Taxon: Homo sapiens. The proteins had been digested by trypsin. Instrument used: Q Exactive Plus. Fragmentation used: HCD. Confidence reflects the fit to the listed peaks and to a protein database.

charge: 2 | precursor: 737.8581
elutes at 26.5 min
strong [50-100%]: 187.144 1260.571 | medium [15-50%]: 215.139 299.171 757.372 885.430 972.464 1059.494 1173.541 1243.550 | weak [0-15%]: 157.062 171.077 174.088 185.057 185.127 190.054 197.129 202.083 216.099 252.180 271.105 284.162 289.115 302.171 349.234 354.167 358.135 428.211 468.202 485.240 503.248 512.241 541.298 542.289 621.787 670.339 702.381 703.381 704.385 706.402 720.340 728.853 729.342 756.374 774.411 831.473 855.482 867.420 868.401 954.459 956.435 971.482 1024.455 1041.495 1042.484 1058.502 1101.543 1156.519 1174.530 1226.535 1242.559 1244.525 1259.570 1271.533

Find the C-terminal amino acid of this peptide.
The residue is arginine (R).

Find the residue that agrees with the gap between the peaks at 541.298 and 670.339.
Measured gap 129.041 versus residue mass 129.043: a match to glutamate (E).

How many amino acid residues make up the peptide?
Residue count: 13.

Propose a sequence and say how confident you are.
TLSNSSQSELENR[+10.0083], secure

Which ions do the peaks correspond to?
187.144 (a2), 1260.571 (y11), 972.464 (y8), 757.372 (y6), 215.139 (b2), 1059.494 (y9), 885.430 (y7), 1173.541 (y10), 1243.550 (y11-NH3), 299.171 (y2), 202.083 (int. SN), 541.298 (y4), 670.339 (y5), 428.211 (y3), 289.115 (int. SNS), 1242.559 (y11-H2O), 185.127 (y1), 868.401 (y7-NH3), 302.171 (b3), 284.162 (b3-H2O), 1156.519 (y10-NH3), 174.088 (int. SN-CO), 728.853 (precursor-H2O++), 954.459 (y8-H2O), 867.420 (y7-H2O), 197.129 (b2-H2O), 271.105 (int. SNS-H2O), 729.342 (precursor-NH3++), 621.787 (y11-H2O++), 485.240 (b5-H2O), 503.248 (b5), 216.099 (int. SQ)

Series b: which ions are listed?
b2, b3 and b5.

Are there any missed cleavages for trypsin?
No missed sites.

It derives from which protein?
Golgin subfamily A member 5 (GOLGA5, Q8TBA6), residues 578 to 590.